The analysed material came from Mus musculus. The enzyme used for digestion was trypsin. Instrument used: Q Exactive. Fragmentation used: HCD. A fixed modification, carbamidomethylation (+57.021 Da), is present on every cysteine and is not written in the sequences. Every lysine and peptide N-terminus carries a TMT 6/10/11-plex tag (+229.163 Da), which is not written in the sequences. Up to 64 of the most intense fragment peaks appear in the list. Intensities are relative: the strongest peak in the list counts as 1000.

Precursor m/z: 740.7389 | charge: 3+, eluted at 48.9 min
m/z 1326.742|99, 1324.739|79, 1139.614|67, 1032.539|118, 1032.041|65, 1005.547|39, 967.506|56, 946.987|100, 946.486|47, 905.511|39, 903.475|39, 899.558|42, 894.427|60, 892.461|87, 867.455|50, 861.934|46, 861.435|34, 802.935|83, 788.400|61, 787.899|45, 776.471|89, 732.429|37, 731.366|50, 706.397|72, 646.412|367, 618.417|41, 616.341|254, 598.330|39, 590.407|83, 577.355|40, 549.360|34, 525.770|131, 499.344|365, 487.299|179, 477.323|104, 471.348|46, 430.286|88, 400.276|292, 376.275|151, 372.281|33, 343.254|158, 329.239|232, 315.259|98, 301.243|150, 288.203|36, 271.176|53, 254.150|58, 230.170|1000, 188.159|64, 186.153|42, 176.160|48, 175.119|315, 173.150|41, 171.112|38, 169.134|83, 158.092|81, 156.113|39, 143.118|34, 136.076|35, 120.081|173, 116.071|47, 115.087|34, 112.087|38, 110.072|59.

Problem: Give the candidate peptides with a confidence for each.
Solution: VAVFPVGVGDRYDEAQLR (firm, 99%)

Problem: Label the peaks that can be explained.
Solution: 230.17 is cleaved tag, 646.41 is b4, 499.34 is b3, 175.12 is y1, 400.28 is b2, 616.34 is y5, 329.24 is b1, 487.30 is y4, 120.08 is imm. F, 301.24 is a1, 525.77 is y8++, 946.99 is y17++ iso1, 802.94 is b13++, 158.09 is y1-NH3, 788.40 is y14++ iso1, 894.43 is y7, 254.15 is internal PVG, 271.18 is y2-NH3, 731.37 is y6, 867.46 is b14++, 946.49 is y17++, 471.35 is a3, 861.93 is y15++ iso1, 787.90 is y14++, 899.56 is b7, 618.42 is a4, 598.33 is y5-H2O, 112.09 is imm. R-NH3, 171.11 is internal AV, 288.20 is y2, 136.08 is imm. Y, 861.44 is y15++, 143.12 is internal AV-CO, 372.28 is a2